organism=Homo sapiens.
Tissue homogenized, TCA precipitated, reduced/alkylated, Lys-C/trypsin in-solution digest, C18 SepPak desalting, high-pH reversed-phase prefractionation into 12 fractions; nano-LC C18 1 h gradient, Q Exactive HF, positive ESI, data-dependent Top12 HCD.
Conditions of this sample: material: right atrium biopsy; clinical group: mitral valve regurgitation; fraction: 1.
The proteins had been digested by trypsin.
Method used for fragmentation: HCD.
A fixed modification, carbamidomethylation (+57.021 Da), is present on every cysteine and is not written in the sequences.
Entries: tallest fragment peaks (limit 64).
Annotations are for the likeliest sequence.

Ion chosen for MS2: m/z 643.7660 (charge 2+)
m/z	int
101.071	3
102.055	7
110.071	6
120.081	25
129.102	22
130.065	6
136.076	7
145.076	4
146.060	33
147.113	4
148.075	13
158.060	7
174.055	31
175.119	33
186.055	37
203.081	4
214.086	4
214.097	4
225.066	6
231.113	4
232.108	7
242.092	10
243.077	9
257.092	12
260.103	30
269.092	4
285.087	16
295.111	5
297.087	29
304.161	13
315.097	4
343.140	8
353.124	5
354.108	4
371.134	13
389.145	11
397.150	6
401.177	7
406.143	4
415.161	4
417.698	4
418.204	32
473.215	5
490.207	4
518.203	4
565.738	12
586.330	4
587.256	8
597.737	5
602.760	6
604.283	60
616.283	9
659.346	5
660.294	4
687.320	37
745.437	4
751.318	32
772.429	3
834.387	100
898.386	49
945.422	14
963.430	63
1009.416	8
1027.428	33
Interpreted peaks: y1 +R (175.119), y2 +E (304.161), y3 +N (418.204), y4 +W (604.283), y5 +M[+15.9949] (751.318), y6 +F (898.386), y7 +E (1027.428), b2 +GW[+15.9949] (260.103), b3 +E (389.145), y3-NH3 (401.177), y4-NH3 (587.256), y5-CH4SO (687.320), y6-CH4SO (834.387), y7-CH4SO (963.430), y7-H2O (1009.416), b2-H2O (242.092), b3-H2O (371.134), b4-H2O (518.203), a2 (232.108), imm E (102.055), imm F (120.081)
Suggested sequence: GW[+15.9949]EFM[+15.9949]WNER
Reliability: 0.75
Other possibilities: none close
Neutral mass: 1285.517 Da